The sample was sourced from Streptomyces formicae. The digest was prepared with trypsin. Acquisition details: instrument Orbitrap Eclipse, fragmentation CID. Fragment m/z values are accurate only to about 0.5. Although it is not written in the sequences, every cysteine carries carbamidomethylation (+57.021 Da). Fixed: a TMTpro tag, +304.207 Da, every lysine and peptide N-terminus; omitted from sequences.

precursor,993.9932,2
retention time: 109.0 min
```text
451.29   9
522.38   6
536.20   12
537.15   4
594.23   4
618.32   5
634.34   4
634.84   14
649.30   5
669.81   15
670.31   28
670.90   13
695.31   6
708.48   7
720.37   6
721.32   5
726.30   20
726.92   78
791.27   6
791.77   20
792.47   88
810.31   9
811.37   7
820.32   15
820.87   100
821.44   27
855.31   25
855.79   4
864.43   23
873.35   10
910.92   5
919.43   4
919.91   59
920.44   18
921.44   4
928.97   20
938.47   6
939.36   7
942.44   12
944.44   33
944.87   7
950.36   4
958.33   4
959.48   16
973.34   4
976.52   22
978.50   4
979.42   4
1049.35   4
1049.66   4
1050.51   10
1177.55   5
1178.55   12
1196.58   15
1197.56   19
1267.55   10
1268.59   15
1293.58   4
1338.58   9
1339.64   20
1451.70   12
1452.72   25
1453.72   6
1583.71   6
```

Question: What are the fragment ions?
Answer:
536.20	y5
649.30	y6 +L
720.37	y7 +A
791.27	y8 +A
938.47	y9 +F
1177.55	y12 +PAA
695.31	b4
810.31	b5 +D
978.50	b7 +PA
1049.35	b8 +A
1196.58	b9 +F
1267.55	b10 +A
1338.58	b11 +A
1451.70	b12 +L
920.44	y9-H2O
792.47	b5-H2O
1178.55	b9-H2O
950.36	a7
537.15	y5 13C
921.44	y9-H2O 13C

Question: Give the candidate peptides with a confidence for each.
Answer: GFDADPAAFAALMGSEL (confident)